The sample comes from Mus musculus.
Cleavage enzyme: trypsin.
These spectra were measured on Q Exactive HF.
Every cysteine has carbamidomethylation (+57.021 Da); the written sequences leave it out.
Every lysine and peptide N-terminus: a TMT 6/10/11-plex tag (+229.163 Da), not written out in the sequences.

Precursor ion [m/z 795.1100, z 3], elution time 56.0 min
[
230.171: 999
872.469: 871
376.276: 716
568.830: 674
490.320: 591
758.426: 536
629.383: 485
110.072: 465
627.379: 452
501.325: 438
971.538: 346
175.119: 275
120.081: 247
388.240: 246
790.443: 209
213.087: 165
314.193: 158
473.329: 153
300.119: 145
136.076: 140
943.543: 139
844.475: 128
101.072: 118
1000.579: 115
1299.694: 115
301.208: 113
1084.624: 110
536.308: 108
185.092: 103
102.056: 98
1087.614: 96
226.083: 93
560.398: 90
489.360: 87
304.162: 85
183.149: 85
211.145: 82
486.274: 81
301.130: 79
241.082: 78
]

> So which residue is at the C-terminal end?
Lysine, K.

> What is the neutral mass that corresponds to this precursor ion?
(m/z − 1.00728) × 3 = 2382.308 Da.

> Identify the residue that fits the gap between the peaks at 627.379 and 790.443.
The interval measures 163.064 and matches tyrosine (Y), residue mass 163.063.

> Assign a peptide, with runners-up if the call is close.
ASIQENVLPDSPLYHNK (0.99)

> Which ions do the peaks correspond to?
101.072 [immonium Q]; 102.056 [immonium E]; 110.072 [immonium H]; 136.076 [immonium Y]; 183.149 [int LP-CO]; 185.092 [int SP]; 211.145 [int LP]; 213.087 [int PD]; 230.171 [whole tag]; 300.119 [int PDS]; 301.130 [int YH]; 301.208 [b1]; 314.193 [y3++]; 376.276 [y1]; 388.240 [b2]; 473.329 [a3]; 490.320 [y2]; 501.325 [b3]; 627.379 [y3]; 629.383 [b4]; 758.426 [b5]; 790.443 [y4]; 844.475 [a6]; 872.469 [b6]; 943.543 [a7]; 971.538 [b7]; 1000.579 [y6]; 1084.624 [b8]; 1087.614 [y7]; 1299.694 [y9]